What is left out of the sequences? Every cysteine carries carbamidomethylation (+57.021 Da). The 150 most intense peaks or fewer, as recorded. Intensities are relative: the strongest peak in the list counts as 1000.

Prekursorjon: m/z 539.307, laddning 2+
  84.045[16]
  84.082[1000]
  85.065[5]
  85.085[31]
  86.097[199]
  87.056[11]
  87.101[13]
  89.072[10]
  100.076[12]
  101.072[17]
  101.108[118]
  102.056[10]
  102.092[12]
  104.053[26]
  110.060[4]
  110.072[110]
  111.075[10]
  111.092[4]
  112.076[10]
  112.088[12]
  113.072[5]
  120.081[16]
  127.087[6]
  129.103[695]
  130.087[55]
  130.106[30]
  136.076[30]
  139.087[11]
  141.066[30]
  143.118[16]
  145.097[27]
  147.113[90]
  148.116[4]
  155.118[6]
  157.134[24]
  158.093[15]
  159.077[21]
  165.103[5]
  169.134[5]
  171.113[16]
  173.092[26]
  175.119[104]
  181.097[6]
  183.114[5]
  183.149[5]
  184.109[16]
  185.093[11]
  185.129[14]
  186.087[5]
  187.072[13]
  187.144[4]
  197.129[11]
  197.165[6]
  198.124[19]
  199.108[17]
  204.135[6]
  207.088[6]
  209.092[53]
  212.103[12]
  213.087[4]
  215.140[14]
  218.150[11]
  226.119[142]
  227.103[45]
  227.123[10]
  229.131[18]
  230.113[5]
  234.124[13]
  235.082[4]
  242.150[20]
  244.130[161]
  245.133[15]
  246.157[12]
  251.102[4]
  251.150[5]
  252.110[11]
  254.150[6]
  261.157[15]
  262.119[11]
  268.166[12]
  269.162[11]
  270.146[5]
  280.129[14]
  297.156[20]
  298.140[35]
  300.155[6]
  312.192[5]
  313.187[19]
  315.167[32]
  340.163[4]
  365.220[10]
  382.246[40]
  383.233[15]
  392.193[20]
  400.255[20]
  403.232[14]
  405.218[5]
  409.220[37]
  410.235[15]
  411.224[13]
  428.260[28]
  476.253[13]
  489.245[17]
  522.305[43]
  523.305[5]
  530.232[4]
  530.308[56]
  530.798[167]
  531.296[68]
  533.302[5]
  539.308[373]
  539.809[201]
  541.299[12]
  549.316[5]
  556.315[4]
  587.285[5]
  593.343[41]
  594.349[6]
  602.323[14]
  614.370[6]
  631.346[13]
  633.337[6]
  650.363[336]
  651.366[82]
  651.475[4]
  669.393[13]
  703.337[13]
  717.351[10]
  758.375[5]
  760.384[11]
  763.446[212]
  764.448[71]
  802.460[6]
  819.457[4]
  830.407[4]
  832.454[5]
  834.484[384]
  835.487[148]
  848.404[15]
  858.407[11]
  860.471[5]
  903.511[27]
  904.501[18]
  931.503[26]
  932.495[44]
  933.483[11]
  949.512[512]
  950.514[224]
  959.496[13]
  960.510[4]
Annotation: 175.119 (y1); 246.157 (y2); 409.220 (y3); 522.305 (y4); 593.343 (y5); 650.363 (y6); 763.446 (y7); 834.484 (y8); 949.512 (y9); 244.130 (b2); 315.167 (b3); 556.315 (b6); 669.393 (b7); 832.454 (b8); 158.093 (y1-NH3); 229.131 (y2-NH3); 392.193 (y3-NH3); 633.337 (y6-NH3); 226.119 (b2-H2O); 227.103 (b2-NH3); 297.156 (b3-H2O); 298.140 (b3-NH3); 411.224 (b4-NH3); 270.146 (b6-NH3 2+); 101.108 (a1); 530.308 (precursor-H2O 2+); 530.798 (precursor-NH3 2+); 539.308 (precursor 2+); 143.118 (internal IG-CO); 157.134 (internal AI-CO); 159.077 (internal N[+0.9840]A-CO); 171.113 (internal IG); 185.129 (internal AI); 187.072 (internal N[+0.9840]A); 242.150 (internal AIG); 300.155 (internal N[+0.9840]AI); 313.187 (internal AIGA); 405.218 (internal GAIY); 84.082 (immonium K-NH3); 86.097 (immonium L/I); 112.088 (immonium R-NH3); 136.076 (immonium Y); 85.085 (immonium K-NH3 isotope); 87.101 (immonium L/I isotope); 227.123 (b2-H2O isotope); 245.133 (b2 isotope); 523.305 (y4 isotope); 531.296 (precursor-NH3 2+ isotope); 539.809 (precursor 2+ isotope); 594.349 (y5 isotope); 651.366 (y6 isotope); 764.448 (y7 isotope); 835.487 (y8 isotope); 950.514 (y9 isotope)
Peptide: KN[+0.9840]AIGAIYAR
Certainty: confident
Alternatives: -
Monoisotopic mass: 1076.5978 Da
Cleavages seen: 9 of 9
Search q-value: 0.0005
Source protein: Nucleoside diphosphate kinase (ndk, Q7N710)
Measured neutral mass: 1076.599 Da
Order not fixed by the main ion series: none

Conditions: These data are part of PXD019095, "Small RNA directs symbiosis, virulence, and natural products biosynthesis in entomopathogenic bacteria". Sample origin: Photorhabdus laumondii. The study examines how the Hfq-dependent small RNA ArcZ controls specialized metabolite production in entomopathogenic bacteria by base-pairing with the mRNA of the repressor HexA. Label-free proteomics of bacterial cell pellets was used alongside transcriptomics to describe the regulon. Cleaved with trypsin. The data come from Q Exactive.